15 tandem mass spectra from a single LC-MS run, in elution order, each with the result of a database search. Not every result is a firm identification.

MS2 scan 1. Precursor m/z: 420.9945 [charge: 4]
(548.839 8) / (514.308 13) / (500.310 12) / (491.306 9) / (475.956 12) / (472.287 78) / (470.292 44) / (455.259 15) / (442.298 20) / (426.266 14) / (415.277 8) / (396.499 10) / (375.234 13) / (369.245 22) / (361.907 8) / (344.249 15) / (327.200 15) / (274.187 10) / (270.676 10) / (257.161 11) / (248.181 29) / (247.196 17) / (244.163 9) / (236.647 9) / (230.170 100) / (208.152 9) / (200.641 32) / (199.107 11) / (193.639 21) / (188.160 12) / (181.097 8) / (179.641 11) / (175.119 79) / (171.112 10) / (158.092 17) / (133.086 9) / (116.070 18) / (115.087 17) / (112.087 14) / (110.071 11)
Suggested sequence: [+229.1629]-RTPS[+79.9663]TK[+229.1629]PTVR
ID confidence: 75%
Alternative assignments: [+229.1629]-RTPST[+79.9663]K[+229.1629]PTVR (20%)
Organism: Homo sapiens
Explained peaks under the best match: 112.087 [immonium R-NH3] | 158.092 [y1-NH3] | 171.112 [TP-CO internal] | 175.119 [y1] | 181.097 [TP-H2O internal] | 193.639 [b1++] | 199.107 [TP internal] | 230.170 [whole tag] | 236.647 [y4++] | 244.163 [b2++] | 257.161 [y2-NH3] | 274.187 [y2] | 327.200 [b4-H3PO4++] | 375.234 [y3] | 396.499 [p-H3PO4++++] | 415.277 [y5++] | 455.259 [y4-NH3] | 470.292 [b2-NH3] | 472.287 [y4] | 500.310 [y7-H3PO4++] | 548.839 [y8-H3PO4++]

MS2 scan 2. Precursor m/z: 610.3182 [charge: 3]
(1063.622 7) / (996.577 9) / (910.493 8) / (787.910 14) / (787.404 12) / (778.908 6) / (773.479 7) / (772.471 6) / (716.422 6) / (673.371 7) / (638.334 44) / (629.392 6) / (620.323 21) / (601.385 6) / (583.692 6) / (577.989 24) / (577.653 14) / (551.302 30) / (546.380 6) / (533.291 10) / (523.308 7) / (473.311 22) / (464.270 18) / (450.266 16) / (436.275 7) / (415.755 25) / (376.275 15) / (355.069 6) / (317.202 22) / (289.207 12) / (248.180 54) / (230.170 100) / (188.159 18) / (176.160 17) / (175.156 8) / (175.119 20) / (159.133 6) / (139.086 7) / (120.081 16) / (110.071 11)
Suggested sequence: [+229.1629]-SFSSPPS[+79.9663]PSNK[+229.1629]R
ID confidence: 98%
Theoretical neutral mass: 1827.9286 Da | Cleavages seen: 6 of 11 | Organism: Homo sapiens | Order not fixed by the main ion series: P5-S7, P8-K11
Explained peaks: 120.081 [immonium F] | 175.119 [y1] | 230.170 [whole tag] | 289.207 [a1] | 317.202 [b1] | 415.755 [y5++] | 436.275 [a2] | 450.266 [y6-H3PO4++] | 464.270 [b2] | 523.308 [a3] | 533.291 [b3-H2O] | 551.302 [b3] | 577.653 [p-H3PO4+++] | 577.989 [p-H3PO4+++ M+1] | 620.323 [b4-H2O] | 629.392 [y3-NH3] | 638.334 [b4] | 716.422 [y4-NH3] | 996.577 [y7-H3PO4]

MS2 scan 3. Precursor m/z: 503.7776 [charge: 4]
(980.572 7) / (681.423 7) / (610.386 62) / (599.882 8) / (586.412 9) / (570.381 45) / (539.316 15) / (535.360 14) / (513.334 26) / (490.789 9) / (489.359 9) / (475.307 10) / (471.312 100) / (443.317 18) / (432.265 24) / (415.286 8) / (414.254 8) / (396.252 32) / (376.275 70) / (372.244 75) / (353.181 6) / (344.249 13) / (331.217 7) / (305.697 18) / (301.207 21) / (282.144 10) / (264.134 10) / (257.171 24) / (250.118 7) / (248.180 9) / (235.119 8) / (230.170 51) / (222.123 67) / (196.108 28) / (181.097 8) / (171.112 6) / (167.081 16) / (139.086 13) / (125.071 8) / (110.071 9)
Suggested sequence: [+229.1629]-AAVVTS[+79.9663]PPPTTAPHK[+229.1629]
ID confidence: 85%
Theoretical neutral mass: 2011.0909 Da | Cleavages seen: 10 of 14 | Organism: Homo sapiens | Order not fixed by the main ion series: T5-P7, P9-T11
Explained peaks: 110.071 [immonium H] | 171.112 [AV internal] | 230.170 [whole tag] | 235.119 [PH internal] | 257.171 [y2++] | 301.207 [b1] | 305.697 [y3++] | 344.249 [a2] | 372.244 [b2] | 376.275 [y1] | 443.317 [a3] | 471.312 [b3] | 490.789 [y7++] | 513.334 [y2] | 539.316 [y8++] | 570.381 [b4] | 610.386 [y3] | 681.423 [y4] | 980.572 [y7]

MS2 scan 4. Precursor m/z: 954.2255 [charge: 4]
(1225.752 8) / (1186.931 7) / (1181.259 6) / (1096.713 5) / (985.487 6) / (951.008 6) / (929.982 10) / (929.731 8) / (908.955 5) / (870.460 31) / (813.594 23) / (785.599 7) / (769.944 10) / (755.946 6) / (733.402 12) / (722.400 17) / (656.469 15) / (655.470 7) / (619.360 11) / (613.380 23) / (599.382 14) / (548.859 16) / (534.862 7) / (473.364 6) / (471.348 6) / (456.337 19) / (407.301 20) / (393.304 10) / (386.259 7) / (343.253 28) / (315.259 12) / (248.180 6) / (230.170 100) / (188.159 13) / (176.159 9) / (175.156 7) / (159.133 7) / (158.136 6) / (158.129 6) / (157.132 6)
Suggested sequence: [+229.1629]-LLK[+229.1629]PGEEPSEYT[+79.9663]DEEDTK[+229.1629]DHNK[+229.1629]QD
ID confidence: 45%
Alternative assignments: [+229.1629]-LLK[+229.1629]PGEEPSEY[+79.9663]TDEEDTK[+229.1629]DHNK[+229.1629]QD (40%); [+229.1629]-LLK[+229.1629]PGEEPS[+79.9663]EYTDEEDTK[+229.1629]DHNK[+229.1629]QD (15%)
Organism: Homo sapiens
Explained peaks under the best match: 230.170 [whole tag] | 315.259 [a1] | 343.253 [b1] | 407.301 [b3++] | 456.337 [b2] | 471.348 [LK[+229.1629] internal] | 548.859 [b6++] | 613.380 [b7++] | 619.360 [y3] | 722.400 [y8++] | 733.402 [y4] | 769.944 [b10++] | 785.599 [a3] | 813.594 [b3] | 870.460 [y5] | 908.955 [y11++] | 929.731 [p-H3PO4++++] | 929.982 [p-H3PO4++++ M+1] | 985.487 [y6] | 1096.713 [b6] | 1225.752 [b7]

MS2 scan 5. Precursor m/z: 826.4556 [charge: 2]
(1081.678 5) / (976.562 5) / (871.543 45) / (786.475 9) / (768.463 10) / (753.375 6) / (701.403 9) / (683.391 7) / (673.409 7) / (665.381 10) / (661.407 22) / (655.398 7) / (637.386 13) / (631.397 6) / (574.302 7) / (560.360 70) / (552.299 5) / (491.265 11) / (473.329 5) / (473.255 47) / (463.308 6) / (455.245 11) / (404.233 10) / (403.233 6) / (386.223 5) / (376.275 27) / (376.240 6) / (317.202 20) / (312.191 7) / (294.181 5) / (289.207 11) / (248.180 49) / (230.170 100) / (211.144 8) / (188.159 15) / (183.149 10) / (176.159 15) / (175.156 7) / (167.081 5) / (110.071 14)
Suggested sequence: [+229.1629]-SSS[+79.9663]PIPLTPSK[+229.1629]
ID confidence: 98%
Theoretical neutral mass: 1650.8999 Da | Cleavages seen: 8 of 10 | Organism: Homo sapiens | Order not fixed by the main ion series: P4-I5, P6-L7
Explained peaks: 183.149 [PI-CO internal] | 211.144 [PI internal] | 230.170 [whole tag] | 289.207 [a1] | 294.181 [PLT-H2O internal] | 312.191 [PLT internal] | 317.202 [b1] | 376.240 [a2] | 376.275 [y1] | 386.223 [b2-H2O] | 404.233 [b2] | 463.308 [y2] | 473.255 [b3-H3PO4] | 560.360 [y3] | 661.407 [y4] | 683.391 [b5-H3PO4] | 871.543 [y6] | 1081.678 [y8]

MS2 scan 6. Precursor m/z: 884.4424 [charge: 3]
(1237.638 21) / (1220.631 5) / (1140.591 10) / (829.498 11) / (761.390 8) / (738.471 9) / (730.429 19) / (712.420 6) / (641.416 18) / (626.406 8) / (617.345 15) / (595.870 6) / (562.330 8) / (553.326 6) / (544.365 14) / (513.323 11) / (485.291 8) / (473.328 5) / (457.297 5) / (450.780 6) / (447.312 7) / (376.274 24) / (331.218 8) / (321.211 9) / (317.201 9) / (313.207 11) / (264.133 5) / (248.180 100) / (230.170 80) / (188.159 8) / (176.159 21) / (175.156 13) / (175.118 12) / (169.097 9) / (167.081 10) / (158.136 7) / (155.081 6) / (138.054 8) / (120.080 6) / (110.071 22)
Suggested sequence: [+229.1629]-TPK[+229.1629]DS[+79.9663]PGIPPS[+79.9663]ANAHQLFR
ID confidence: 70%
Alternative assignments: [+229.1629]-T[+79.9663]PK[+229.1629]DS[+79.9663]PGIPPSANAHQLFR (15%)
Organism: Homo sapiens
Explained peaks under the best match: 110.071 [immonium H] | 120.080 [immonium F] | 175.118 [y1] | 230.170 [whole tag] | 331.218 [b1] | 450.780 [b4++] | 485.291 [b5-H3PO4++] | 562.330 [b7-H3PO4++]

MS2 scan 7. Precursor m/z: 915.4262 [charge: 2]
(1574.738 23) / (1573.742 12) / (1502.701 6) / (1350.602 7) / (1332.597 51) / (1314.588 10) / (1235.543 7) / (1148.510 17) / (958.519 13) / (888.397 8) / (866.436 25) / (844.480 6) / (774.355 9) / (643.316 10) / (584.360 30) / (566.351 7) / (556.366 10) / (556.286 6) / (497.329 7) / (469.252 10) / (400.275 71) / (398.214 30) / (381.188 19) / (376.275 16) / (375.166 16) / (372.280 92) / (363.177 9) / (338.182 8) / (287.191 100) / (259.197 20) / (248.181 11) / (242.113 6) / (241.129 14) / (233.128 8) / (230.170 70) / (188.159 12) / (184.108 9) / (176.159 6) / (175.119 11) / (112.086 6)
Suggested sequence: [+229.1629]-GLPSPYNMSSAPGS[+79.9663]R
ID confidence: 98%
Theoretical neutral mass: 1828.8382 Da | Cleavages seen: 7 of 14 | Organism: Homo sapiens | Order not fixed by the main ion series: P5-Y6, M8-S14
Explained peaks: 112.086 [immonium R-NH3] | 175.119 [y1] | 230.170 [whole tag] | 259.197 [a1] | 287.191 [b1] | 372.280 [a2] | 375.166 [PYN internal] | 398.214 [y4-H3PO4] | 400.275 [b2] | 469.252 [y5-H3PO4] | 497.329 [b3] | 556.286 [y6-H3PO4] | 556.366 [a4] | 566.351 [b4-H2O] | 584.360 [b4] | 643.316 [y7-H3PO4] | 774.355 [y8-H3PO4] | 844.480 [b6] | 866.436 [p-H3PO4++] | 888.397 [y9-H3PO4] | 958.519 [b7] | 1148.510 [y11-H3PO4] | 1235.543 [y12-H3PO4] | 1332.597 [y13-H3PO4]

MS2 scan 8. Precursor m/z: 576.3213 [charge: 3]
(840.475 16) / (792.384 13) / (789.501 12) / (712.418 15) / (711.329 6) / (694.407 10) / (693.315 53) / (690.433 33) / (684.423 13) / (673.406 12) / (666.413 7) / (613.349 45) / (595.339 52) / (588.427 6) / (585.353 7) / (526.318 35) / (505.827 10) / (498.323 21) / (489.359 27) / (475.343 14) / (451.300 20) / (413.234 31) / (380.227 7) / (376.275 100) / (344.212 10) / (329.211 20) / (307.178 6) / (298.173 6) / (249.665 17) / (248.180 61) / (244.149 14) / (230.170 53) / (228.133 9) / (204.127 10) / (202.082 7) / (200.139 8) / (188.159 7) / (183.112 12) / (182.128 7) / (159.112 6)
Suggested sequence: [+229.1629]-GGS[+79.9663]ISVQVNSIK[+229.1629]
ID confidence: 99%
Theoretical neutral mass: 1725.9432 Da | Cleavages seen: 6 of 11 | Organism: Homo sapiens | Order not fixed by the main ion series: G1-G2, S3-S5, V6-Q7, N9-S10
Explained peaks: 200.139 [VQ-CO internal] | 202.082 [NS internal] | 228.133 [VQ internal] | 230.170 [whole tag] | 344.212 [b2] | 376.275 [y1] | 413.234 [b3-H3PO4] | 489.359 [y2] | 526.318 [b4-H3PO4] | 613.349 [b5-H3PO4] | 673.406 [y4-NH3] | 690.433 [y4] | 693.315 [b5-H2O] | 711.329 [b5] | 712.418 [b6-H3PO4] | 789.501 [y5] | 792.384 [b6-H2O] | 840.475 [b7-H3PO4]

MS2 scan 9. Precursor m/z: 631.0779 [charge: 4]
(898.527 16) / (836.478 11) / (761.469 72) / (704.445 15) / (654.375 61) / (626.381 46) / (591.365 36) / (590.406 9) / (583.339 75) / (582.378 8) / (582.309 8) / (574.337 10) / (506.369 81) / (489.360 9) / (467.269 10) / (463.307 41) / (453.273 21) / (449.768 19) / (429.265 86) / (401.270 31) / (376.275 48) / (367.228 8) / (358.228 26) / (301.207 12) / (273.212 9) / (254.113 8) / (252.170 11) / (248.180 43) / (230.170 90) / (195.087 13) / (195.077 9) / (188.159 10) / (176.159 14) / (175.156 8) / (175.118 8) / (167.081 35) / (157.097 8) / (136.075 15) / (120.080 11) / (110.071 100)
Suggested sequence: [+229.1629]-AGAPGALS[+79.9663]PSYDGGLHGLQSK[+229.1629]
ID confidence: 90%
Alternative assignments: [+229.1629]-AGAPGALSPS[+79.9663]YDGGLHGLQSK[+229.1629] (5%)
Theoretical neutral mass: 2520.2779 Da | Cleavages seen: 11 of 20 | Organism: Homo sapiens | Order not fixed by the main ion series: P4-G5, L7-L15
Explained peaks under the best match: 110.071 [immonium H] | 136.075 [immonium Y] | 195.087 [HG internal] | 230.170 [whole tag] | 273.212 [a1] | 301.207 [b1] | 358.228 [b2] | 376.275 [y1] | 401.270 [a3] | 429.265 [b3] | 449.768 [y6++] | 463.307 [y2] | 574.337 [y3-NH3] | 583.339 [b5] | 591.365 [y3] | 626.381 [a6] | 654.375 [b6] | 704.445 [y4] | 761.469 [y5] | 836.478 [b8-H3PO4] | 898.527 [y6]

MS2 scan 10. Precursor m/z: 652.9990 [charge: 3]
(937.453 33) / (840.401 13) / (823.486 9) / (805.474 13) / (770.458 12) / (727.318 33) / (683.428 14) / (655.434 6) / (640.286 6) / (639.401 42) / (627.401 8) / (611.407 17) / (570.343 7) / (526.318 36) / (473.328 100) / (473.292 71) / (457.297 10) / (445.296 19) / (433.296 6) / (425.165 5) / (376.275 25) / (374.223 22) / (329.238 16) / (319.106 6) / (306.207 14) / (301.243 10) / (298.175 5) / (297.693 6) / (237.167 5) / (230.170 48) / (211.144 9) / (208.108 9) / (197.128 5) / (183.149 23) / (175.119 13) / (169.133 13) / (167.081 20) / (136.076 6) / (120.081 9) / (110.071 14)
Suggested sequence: [+229.1629]-VQS[+79.9663]LPSVPLSC[+57.0215]AAYR
ID confidence: 98%
Theoretical neutral mass: 1955.9743 Da | Cleavages seen: 7 of 14 | Organism: Homo sapiens | Order not fixed by the main ion series: S3-V7, C11-Y14
Explained peaks: 136.076 [immonium Y] | 175.119 [y1] | 230.170 [whole tag] | 298.175 [LPS internal] | 301.243 [a1] | 319.106 [SC[+57.0215]A internal] | 329.238 [b1] | 457.297 [b2] | 526.318 [b3-H3PO4] | 639.401 [b4-H3PO4] | 640.286 [y5] | 727.318 [y6] | 823.486 [b6-H3PO4] | 840.401 [y7] | 937.453 [y8]

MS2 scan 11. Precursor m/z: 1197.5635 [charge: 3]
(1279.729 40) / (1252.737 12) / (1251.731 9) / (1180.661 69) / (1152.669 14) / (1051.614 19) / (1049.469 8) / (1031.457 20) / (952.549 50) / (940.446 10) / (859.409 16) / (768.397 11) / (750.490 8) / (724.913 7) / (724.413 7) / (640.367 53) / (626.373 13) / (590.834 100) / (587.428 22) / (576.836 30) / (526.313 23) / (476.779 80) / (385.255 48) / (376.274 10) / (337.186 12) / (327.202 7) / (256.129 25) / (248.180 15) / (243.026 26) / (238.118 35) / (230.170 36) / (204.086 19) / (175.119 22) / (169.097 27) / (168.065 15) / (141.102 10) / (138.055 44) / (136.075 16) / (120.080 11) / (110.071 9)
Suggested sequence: [+229.1629]-K[+229.1629]YSDVEVPASVTGYSFASDGDSGTC[+57.0215]S[+79.9663]PLR
ID confidence: 65%
Alternative assignments: [+229.1629]-K[+229.1629]YSDVEVPASVTGYSFASDGDS[+79.9663]GTC[+57.0215]SPLR (15%); [+229.1629]-K[+229.1629]YSDVEVPASVTGYSFASDGDSGT[+79.9663]C[+57.0215]SPLR (5%)
Organism: Homo sapiens
Explained peaks under the best match: 120.080 [immonium F] | 136.075 [immonium Y] | 141.102 [PA-CO internal] | 169.097 [PA internal] | 175.119 [y1] | 230.170 [whole tag] | 238.118 [PAS-H2O internal] | 256.129 [PAS internal] | 385.255 [y3] | 476.779 [b4++] | 526.313 [b5++] | 587.428 [b1] | 590.834 [b6++] | 640.367 [b7++] | 724.413 [b9++] | 724.913 [b9++ M+1] | 750.490 [b2] | 859.409 [y8-H3PO4] | 952.549 [b4] | 1031.457 [y10-H3PO4] | 1051.614 [b5] | 1152.669 [a6] | 1180.661 [b6] | 1251.731 [a7] | 1252.737 [a7 M+1] | 1279.729 [b7]

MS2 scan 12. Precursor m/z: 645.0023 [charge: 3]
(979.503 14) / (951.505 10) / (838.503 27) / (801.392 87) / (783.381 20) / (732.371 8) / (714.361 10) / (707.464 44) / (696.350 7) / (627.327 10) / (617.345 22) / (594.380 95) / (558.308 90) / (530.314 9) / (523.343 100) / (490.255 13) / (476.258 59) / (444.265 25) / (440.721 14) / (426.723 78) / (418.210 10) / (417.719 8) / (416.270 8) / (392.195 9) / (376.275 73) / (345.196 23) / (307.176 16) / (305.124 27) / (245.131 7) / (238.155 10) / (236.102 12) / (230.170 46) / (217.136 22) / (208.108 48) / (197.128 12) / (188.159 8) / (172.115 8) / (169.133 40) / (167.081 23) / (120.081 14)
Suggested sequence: [+229.1629]-DVNSSS[+79.9663]PVMLAFK[+229.1629]
ID confidence: 95%
Theoretical neutral mass: 1931.9833 Da | Cleavages seen: 9 of 12 | Organism: Homo sapiens | Order not fixed by the main ion series: S6-V8
Explained peaks: 120.081 [immonium F] | 169.133 [PV-CO internal] | 197.128 [PV internal] | 217.136 [ML-CO internal] | 230.170 [whole tag] | 245.131 [ML internal] | 345.196 [b1] | 376.275 [y1] | 416.270 [a2] | 444.265 [b2] | 523.343 [y2] | 530.314 [a3] | 558.308 [b3] | 594.380 [y3] | 627.327 [b4-H2O] | 707.464 [y4] | 714.361 [b5-H2O] | 732.371 [b5] | 801.392 [b6-H3PO4] | 838.503 [y5]

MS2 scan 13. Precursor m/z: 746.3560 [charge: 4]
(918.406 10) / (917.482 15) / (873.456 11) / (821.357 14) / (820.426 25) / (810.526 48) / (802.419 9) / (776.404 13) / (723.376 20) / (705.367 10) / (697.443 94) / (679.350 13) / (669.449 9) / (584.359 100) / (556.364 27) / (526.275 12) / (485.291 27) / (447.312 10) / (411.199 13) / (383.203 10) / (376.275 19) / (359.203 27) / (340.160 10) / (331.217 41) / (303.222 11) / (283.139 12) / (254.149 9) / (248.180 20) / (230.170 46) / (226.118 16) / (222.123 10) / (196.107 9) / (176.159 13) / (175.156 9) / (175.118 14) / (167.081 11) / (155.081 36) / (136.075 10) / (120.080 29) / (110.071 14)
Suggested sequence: [+229.1629]-TPGVLLPGAGGAAGFGM[+15.9949]TS[+79.9663]PPPPTS[+79.9663]PSR
ID confidence: 65%
Alternative assignments: [+229.1629]-TPGVLLPGAGGAAGFGM[+15.9949]T[+79.9663]SPPPPTS[+79.9663]PSR (15%); [+229.1629]-TPGVLLPGAGGAAGFGM[+15.9949]TS[+79.9663]PPPPT[+79.9663]SPSR (5%)
Explained peaks under the best match: 120.080 [immonium F] | 155.081 [PG internal] | 175.118 [y1] | 226.118 [PGA internal] | 230.170 [whole tag] | 254.149 [PGV internal] | 283.139 [PGAG internal] | 303.222 [a1] | 331.217 [b1] | 340.160 [PGAGG internal] | 359.203 [y3] | 411.199 [PGAGGA internal] | 485.291 [b3] | 556.364 [a4] | 584.359 [b4] | 669.449 [a5] | 697.443 [b5] | 723.376 [y7-H3PO4] | 810.526 [b6] | 820.426 [y8-H3PO4] | 821.357 [y7] | 917.482 [y9-H3PO4] | 918.406 [y8]

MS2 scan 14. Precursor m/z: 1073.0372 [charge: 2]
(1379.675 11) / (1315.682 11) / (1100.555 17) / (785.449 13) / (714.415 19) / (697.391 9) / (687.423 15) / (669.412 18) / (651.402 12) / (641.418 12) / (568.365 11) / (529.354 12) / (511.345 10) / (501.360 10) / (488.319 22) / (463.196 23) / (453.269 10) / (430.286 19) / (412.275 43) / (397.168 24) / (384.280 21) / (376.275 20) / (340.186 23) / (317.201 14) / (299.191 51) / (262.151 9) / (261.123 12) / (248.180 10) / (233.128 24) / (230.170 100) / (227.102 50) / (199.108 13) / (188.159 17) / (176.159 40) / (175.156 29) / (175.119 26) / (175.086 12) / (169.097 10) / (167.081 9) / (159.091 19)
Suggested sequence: [+229.1629]-S[+79.9663]LVGTPYWM[+15.9949]APELISR
ID confidence: 65%
Alternative assignments: [+229.1629]-SLVGTPY[+79.9663]WM[+15.9949]APELISR (20%); [+229.1629]-SLVGT[+79.9663]PYWM[+15.9949]APELISR (10%)
Organism: Homo sapiens
Explained peaks under the best match: 159.091 [immonium W] | 175.119 [y1] | 230.170 [whole tag] | 262.151 [y2] | 340.186 [PEL internal] | 397.168 [b1] | 412.275 [b2-H3PO4] | 453.269 [PELI internal] | 488.319 [y4] | 511.345 [b3-H3PO4] | 568.365 [b4-H3PO4] | 669.412 [b5-H3PO4] | 697.391 [y6-NH3] | 714.415 [y6] | 785.449 [y7] | 1100.555 [y9-H2O]

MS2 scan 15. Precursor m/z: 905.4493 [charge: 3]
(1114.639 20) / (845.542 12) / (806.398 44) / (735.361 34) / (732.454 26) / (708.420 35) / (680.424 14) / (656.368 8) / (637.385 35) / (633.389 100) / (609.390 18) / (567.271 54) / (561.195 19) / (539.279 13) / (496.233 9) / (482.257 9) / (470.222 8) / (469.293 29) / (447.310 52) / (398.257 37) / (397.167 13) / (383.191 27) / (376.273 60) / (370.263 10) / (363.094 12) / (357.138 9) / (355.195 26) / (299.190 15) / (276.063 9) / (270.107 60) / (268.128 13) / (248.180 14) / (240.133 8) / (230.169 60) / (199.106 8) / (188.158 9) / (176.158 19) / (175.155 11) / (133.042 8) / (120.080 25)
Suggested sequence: [+229.1629]-S[+79.9663]VAPAAPTSC[+57.0215]DFSPGDLVWAK[+229.1629]
ID confidence: 99%
Theoretical neutral mass: 2713.3229 Da | Cleavages seen: 11 of 20 | Organism: Homo sapiens | Order not fixed by the main ion series: P4-A5, P7-S13, P14-D16
Explained peaks: 120.080 [immonium F] | 133.042 [immonium C(cam)] | 199.106 [PT internal] | 230.169 [whole tag] | 240.133 [APA internal] | 270.107 [PGD internal] | 276.063 [C[+57.0215]D internal] | 357.138 [SPGD internal] | 363.094 [SC[+57.0215]D internal] | 376.273 [y1] | 383.191 [PGDL internal] | 397.167 [b1] | 398.257 [b2-H3PO4] | 447.310 [y2] | 469.293 [b3-H3PO4] | 482.257 [PGDLV internal] | 496.233 [b2] | 539.279 [a3] | 561.195 [PTSC[+57.0215]D internal] | 567.271 [b3] | 633.389 [y3] | 637.385 [b5-H3PO4] | 708.420 [b6-H3PO4] | 732.454 [y4] | 735.361 [b5] | 806.398 [b6] | 845.542 [y5] | 1114.639 [y8]

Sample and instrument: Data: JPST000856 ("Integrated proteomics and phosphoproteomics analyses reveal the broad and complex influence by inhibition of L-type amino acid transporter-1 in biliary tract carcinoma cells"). Sampled organism(s): Homo sapiens. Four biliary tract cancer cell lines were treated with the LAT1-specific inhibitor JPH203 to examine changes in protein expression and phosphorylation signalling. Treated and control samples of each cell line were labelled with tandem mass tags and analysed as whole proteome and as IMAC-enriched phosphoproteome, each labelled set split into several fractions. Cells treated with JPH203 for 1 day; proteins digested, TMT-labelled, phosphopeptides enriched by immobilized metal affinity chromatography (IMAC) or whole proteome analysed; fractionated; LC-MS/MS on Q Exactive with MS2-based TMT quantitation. Experimental condition: strain: KKU-213; material: biliary tract cancer cells; extract: IMAC phosphopeptide enrichment. For digestion, trypsin was used. The data come from Q Exactive.